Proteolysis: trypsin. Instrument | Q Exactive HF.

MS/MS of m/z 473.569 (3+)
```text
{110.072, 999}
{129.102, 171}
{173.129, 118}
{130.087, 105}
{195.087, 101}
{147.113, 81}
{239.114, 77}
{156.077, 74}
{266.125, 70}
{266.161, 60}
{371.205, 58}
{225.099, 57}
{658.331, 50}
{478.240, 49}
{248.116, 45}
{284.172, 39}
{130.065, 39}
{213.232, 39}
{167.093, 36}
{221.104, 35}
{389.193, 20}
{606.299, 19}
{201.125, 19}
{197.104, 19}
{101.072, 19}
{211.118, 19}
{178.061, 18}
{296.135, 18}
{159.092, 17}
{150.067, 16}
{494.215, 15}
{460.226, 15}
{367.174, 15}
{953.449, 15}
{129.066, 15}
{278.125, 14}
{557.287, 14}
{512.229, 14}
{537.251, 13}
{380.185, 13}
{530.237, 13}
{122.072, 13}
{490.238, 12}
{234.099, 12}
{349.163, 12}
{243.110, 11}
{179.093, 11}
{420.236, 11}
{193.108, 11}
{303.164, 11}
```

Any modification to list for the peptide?
No modification to report.

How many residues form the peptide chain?
13 amino acid residues.

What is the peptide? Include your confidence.
AGHTVGTHTWSHK, confident

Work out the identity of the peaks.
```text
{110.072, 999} imm H
{129.102, 171} y1-H2O
{173.129, 118} TV-CO internal
{130.087, 105} y1-NH3
{195.087, 101} GH internal
{147.113, 81} y1
{239.114, 77} HT internal
{156.077, 74} unassigned
{266.125, 70} b3
{266.161, 60} y2-H2O
{371.205, 58} y3
{225.099, 57} SH internal
{658.331, 50} y5
{478.240, 49} unassigned
{248.116, 45} b3-H2O
{284.172, 39} y2
{130.065, 39} unassigned
{213.232, 39} unassigned
{167.093, 36} GH-CO internal
{221.104, 35} HT-H2O internal
{389.193, 20} y6-H2O(2+)
{606.299, 19} b7-H2O
{201.125, 19} TV internal
{197.104, 19} SH-CO internal
{101.072, 19} a2
{211.118, 19} HT-CO internal
{178.061, 18} unassigned
{296.135, 18} GHT internal
{159.092, 17} imm W
{150.067, 16} unassigned
{494.215, 15} unassigned
{460.226, 15} unassigned
{367.174, 15} b4
{953.449, 15} unassigned
{129.066, 15} b2
{278.125, 14} GHT-H2O internal
{557.287, 14} y4
{512.229, 14} HTWS internal
{537.251, 13} unassigned
{380.185, 13} unassigned
{530.237, 13} unassigned
{122.072, 13} unassigned
{490.238, 12} unassigned
{234.099, 12} unassigned
{349.163, 12} b4-H2O
{243.110, 11} unassigned
{179.093, 11} unassigned
{420.236, 11} unassigned
{193.108, 11} unassigned
{303.164, 11} unassigned
```

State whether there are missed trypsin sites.
It has none.

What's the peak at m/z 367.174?
Peak m/z 367.174 -> b4: the first 4 residues (AGHT), charge 1+.

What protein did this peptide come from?
Chitooligosaccharide deacetylase (SAMN04488557_0902, A0A1I7N075, Hyphomicrobium facile), residues 116 to 128; it is shared, with other genes numbering 2.